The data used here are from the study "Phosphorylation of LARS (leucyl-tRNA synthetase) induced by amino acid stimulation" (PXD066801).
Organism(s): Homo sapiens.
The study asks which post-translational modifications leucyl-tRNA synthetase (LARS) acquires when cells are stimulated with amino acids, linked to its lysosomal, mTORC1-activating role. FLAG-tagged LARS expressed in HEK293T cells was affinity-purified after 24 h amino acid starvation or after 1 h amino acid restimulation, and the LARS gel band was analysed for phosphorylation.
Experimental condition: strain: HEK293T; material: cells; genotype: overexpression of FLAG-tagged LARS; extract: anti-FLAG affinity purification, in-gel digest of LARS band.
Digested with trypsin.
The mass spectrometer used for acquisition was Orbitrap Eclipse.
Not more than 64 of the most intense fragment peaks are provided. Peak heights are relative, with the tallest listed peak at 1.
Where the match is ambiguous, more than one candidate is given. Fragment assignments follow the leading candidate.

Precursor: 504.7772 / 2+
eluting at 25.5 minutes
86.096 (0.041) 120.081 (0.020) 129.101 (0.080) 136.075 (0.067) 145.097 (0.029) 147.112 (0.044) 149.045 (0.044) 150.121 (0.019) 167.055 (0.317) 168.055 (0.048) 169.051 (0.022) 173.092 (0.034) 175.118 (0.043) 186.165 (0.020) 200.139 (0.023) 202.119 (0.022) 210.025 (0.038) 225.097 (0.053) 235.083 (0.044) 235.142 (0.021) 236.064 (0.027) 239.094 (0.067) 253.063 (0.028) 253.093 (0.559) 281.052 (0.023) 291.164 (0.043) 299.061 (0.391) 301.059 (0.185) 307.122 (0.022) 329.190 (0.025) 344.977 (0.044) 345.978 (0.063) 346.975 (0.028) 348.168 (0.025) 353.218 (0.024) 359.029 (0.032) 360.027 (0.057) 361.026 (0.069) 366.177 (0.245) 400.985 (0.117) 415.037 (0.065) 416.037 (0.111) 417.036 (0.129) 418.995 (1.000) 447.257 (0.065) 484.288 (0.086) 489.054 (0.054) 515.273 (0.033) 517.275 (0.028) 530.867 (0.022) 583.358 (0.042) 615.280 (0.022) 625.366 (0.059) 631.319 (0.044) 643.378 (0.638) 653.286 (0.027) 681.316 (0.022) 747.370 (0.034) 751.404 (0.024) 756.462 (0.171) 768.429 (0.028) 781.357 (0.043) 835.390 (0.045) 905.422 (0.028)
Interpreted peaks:
- immonium L/I, 86.096
- y1-18, 129.101
- y1, 147.112
- a2, 225.097
- b2-18, 235.083
- b2, 253.093
- y3, 291.164
- b3-18, 348.168
- internal PVGV, 353.218
- b3, 366.177
- y5, 447.257
- y7-18, 625.366
- y7, 643.378
- y8, 756.462
Candidate sequences:
* DHIPVGVGSK [99%]
Formula: C44H73N13O14
Precursor mass error: -0.1 ppm
Share of listed intensity explained: 35%
Bonds covered: 5 of 9
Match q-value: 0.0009
Taxon: Homo sapiens
Observed mass: 1007.540 Da
Termini: one end was not made by the enzyme
Residues the ladder does not order: D1-H2, P4-V5, G6-V7, G8-S9